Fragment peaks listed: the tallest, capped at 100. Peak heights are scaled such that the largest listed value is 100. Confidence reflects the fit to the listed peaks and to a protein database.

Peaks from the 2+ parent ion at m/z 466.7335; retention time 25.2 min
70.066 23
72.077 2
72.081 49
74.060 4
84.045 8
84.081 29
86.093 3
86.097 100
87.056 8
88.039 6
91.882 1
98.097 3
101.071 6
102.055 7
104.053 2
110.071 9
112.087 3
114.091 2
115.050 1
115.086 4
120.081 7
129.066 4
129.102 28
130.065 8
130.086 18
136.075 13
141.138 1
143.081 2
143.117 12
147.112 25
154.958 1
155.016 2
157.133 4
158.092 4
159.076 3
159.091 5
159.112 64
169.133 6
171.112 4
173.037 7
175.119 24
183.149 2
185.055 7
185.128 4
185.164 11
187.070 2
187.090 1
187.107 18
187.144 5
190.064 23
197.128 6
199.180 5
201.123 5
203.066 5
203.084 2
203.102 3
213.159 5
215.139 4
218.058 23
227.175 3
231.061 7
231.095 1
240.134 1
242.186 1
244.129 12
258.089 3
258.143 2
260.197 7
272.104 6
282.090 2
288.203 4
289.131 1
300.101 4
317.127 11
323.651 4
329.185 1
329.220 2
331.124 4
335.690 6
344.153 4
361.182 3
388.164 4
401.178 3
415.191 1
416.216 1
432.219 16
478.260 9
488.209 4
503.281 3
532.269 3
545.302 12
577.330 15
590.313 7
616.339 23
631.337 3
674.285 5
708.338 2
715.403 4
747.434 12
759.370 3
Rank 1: NCVAIAADR
Probability: 0.99
Not ruled out: none
Chemical formula: C37H65N13O13S
Precursor mass error: -2.3 ppm
Protein: Proteasome subunit beta type-3 (PSMB3, P49720)
Neutral mass: 931.452 Da
Interpreted peaks:
mz,ion
86.10,imm. L/I
72.08,imm. V
175.12,y1
616.34,y6
190.06,a2
218.06,b2
432.22,y4
545.30,y5
317.13,b3
87.06,a1
88.04,imm. D
715.40,y7
388.16,b4
158.09,y1-NH3
344.15,y3-NH3
300.10,b3-NH3
112.09,imm. R-NH3
361.18,y3
415.19,y4-NH3
289.13,a3
Probably mixed in: SVGIVTTTR (2+), giving b2 187.11, b3 244.13, y4 478.26, y5 577.33, y7 747.43

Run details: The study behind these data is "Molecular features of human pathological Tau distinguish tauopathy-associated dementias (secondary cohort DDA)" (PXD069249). Species: Homo sapiens. Brain homogenised, sarkosyl-insoluble fraction isolated, FASP digestion with trypsin, C18 desalting; nanoLC (120 min gradient, C18) on Q Exactive, label-free DDA with HCD. The sample: material: brain tissue, Brodmann area 39; extract: sarkosyl-insoluble fraction; clinical group: progressive supranuclear palsy. For digestion, trypsin was used. The fragmentation method was HCD, and the measurements were made on Q Exactive HF.